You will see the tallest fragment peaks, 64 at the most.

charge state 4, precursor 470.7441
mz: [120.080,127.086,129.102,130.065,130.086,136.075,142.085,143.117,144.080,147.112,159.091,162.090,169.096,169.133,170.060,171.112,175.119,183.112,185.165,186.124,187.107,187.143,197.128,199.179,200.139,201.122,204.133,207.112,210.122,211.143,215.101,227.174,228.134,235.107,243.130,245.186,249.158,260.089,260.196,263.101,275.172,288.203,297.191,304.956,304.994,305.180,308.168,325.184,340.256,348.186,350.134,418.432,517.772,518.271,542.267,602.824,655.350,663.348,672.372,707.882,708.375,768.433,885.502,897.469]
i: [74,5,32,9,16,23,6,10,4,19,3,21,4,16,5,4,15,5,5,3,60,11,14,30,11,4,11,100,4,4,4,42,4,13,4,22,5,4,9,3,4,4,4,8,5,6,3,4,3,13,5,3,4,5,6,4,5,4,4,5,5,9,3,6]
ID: SFDVQVGLHELLGHGSGK [99%]
Mods: none
Chemical formula: C83H130N24O26
Calculated mass: 1878.9588 Da
Cleavages seen: 11 of 17
Observed mass: 1878.947 Da
Specificity: one end was not made by the enzyme
Annotated peaks: 120.08 immonium F, 129.10 y1-H2O, 130.09 y1-NH3, 143.12 internal-GL-CO, 147.11 y1, 171.11 internal-GL, 186.12 y2-H2O, 187.11 y2-NH3, 199.18 internal-LL-CO, 200.14 internal-VQ-CO, 204.13 y2, 207.11 a2, 215.10 internal-DV, 227.17 internal-LL, 228.13 internal-VQ, 235.11 b2, 263.10 internal-FD, 308.17 internal-GLH, 348.19 y4, 350.13 b3, 517.77 y10^2+, 542.27 y6, 602.82 y12^2+, 655.35 y7, 768.43 y8, 897.47 y9

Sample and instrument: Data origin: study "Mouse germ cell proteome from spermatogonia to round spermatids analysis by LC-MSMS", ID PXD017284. This one is from Mus musculus. Recorded for this sample: material: male germ cells; fraction: fraction 4. Enzymatic digestion was performed using trypsin. Acquisition details: instrument Q Exactive HF, fragmentation HCD.